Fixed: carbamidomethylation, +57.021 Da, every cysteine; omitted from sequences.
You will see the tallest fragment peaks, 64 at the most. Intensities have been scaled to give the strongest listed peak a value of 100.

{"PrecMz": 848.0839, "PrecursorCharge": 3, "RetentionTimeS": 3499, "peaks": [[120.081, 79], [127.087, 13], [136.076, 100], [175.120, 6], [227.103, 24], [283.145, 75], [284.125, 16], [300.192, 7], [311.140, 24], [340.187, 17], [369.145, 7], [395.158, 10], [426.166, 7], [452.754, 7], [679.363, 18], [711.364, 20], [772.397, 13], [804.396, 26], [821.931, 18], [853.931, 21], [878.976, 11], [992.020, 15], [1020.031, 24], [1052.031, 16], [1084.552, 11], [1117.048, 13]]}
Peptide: FYEGPELVADSNVVLDTTM[Oxidation]RGGR, 90%
Chemical formula: C109H172N30O38S; Mass error: +5.1 ppm; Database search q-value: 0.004; Protein match: Cartilage oligomeric matrix protein (COMP, F6U3D3); Residues: 703-725; Stretches of unproven order: F1-Y2, G4-L7, A9-D10, S11-G22
Explained peaks:
- y1+, 175.120
- y13++, 711.364
- y15++, 804.396
- y16++, 853.931
- y20++, 1052.031
- b2+, 311.140
- y13-CH4SO++, 679.363
- y15-CH4SO++, 772.397
- y16-CH4SO++, 821.931
- y20-CH4SO++, 1020.031
- a2+, 283.145
- internal PE, 227.103
- internal EGP, 284.125
- internal PEL, 340.187
- immonium F, 120.081
- immonium Y, 136.076

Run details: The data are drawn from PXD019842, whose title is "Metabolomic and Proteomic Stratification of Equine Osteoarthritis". Sample: Equus caballus. Conditions of this sample: material: synovial fluid; extract: ProteoMiner depleted. Protease: trypsin. Analysis was carried out on Q Exactive.